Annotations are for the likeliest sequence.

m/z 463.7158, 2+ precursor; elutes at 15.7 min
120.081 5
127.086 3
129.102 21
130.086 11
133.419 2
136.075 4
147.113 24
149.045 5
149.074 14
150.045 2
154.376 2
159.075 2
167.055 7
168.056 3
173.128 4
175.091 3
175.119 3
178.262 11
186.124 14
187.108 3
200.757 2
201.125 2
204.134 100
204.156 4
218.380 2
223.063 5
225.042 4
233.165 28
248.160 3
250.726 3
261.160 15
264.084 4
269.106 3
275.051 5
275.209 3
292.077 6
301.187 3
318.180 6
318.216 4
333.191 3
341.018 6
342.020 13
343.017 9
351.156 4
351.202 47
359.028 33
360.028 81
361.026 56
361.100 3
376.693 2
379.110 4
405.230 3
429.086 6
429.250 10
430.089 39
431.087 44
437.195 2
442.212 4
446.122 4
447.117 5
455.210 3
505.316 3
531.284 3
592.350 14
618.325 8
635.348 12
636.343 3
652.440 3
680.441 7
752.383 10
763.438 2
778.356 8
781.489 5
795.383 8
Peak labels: 147.113 = y1 +K | 318.216 = y2 +K[Carbamyl] | 635.348 = y5 +SMV | 318.180 = y5 2+ | 795.383 = y6 +C[Carbamidomethyl] | 292.077 = b2 +MC[Carbamidomethyl] | 379.110 = b3 +S | 129.102 = y1-H2O | 130.086 = y1-NH3 | 301.187 = y2-NH3 | 618.325 = y5-NH3 | 778.356 = y6-NH3 | 361.100 = b3-H2O | 264.084 = a2
Assignment: MC[Carbamidomethyl]SMVK[Carbamyl]K
ID confidence: possible
Measured neutral mass: 925.417 Da

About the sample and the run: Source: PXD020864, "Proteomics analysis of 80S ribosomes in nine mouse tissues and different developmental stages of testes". In terms of species, the sample is from Mus musculus. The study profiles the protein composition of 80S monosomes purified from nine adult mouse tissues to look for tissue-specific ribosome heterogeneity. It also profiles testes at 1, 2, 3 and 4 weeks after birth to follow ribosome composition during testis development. Sample details: material: liver; time: adult; extract: 80S ribosome (monosome) proteins. The proteins had been digested by trypsin. Precursors were fragmented using HCD; instrument: Orbitrap Fusion Lumos.